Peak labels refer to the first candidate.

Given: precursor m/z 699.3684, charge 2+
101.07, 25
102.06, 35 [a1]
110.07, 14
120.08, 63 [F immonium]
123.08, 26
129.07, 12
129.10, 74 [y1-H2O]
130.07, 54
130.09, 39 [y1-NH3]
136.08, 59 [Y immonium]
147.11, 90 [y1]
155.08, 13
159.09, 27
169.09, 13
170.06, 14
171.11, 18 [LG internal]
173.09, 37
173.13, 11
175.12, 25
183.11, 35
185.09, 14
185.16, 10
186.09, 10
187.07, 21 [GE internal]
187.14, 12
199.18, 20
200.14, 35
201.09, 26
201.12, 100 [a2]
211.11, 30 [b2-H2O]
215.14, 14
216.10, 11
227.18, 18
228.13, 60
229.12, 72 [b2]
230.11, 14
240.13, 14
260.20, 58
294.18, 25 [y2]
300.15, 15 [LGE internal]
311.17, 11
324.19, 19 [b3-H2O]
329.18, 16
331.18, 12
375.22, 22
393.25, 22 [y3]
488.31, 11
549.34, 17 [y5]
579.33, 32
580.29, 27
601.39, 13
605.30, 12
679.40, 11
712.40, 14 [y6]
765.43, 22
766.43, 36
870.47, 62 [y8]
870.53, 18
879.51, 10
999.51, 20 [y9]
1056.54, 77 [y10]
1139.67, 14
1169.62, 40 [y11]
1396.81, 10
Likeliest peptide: EVLGEGTYGVVFK - 99%
Molecular formula: C65H100N14O20 | Share of listed intensity explained: 50% | Cleavages seen: 9 of 12 | Protein: CDK activating kinase (cak, A7M6H0) | Residues: 20-32 | Observed mass: 1396.722 Da | Order not fixed by the main ion series: E1-V2, G6-T7, G9-V10

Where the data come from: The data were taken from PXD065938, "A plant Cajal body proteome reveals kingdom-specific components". Species: Nicotiana benthamiana. The proteins were cleaved with trypsin. Fragment m/z values are singly charged equivalents where a charge could be assigned, and as recorded otherwise.